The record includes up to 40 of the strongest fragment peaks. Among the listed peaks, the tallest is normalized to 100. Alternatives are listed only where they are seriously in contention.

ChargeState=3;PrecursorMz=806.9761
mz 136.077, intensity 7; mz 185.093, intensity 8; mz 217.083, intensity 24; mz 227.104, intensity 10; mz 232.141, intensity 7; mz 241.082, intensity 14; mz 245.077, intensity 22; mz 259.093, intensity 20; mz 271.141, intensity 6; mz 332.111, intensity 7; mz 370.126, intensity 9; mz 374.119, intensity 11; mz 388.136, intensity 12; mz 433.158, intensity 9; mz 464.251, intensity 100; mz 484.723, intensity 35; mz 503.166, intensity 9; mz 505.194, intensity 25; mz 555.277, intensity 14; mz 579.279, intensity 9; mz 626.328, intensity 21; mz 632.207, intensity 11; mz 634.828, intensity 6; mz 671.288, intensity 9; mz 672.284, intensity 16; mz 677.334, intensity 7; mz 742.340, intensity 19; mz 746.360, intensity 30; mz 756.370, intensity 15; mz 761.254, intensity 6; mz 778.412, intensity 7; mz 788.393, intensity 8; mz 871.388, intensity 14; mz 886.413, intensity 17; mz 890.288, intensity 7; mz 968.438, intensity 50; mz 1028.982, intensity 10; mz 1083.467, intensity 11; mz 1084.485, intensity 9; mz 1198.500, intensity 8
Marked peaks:
ion	m/z
y4	464.251
y5	579.279
y6	742.340
y7	871.388
y8	968.438
y8^2+	484.723
y9	1083.467
y10	1198.500
b2	245.077
b3	374.119
b4	503.166
b5	632.207
b6	761.254
b7	890.288
a2	217.083
int(PE)	227.104
int(EE-H2O)	241.082
int(EE)	259.093
int(TDD)	332.111
int(EEE-H2O)	370.126
int(EEE)	388.136
int(TTDD)	433.158
int(DPEY)	505.194
Imm-Y	136.077
Rank 1: DEEEEEEETTDDPEYDPGYK (0.99)
Modifications: none | Molecular formula: C100H139N21O49 | Calculated mass: 2417.9030 Da | Mass error: +1.4 ppm | Species: Homo sapiens | Order not shown by the fragments: D1-E2, E8-T10, P17-K20

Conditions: The biological source of the sample is Homo sapiens. Spectra were acquired by HCD fragmentation.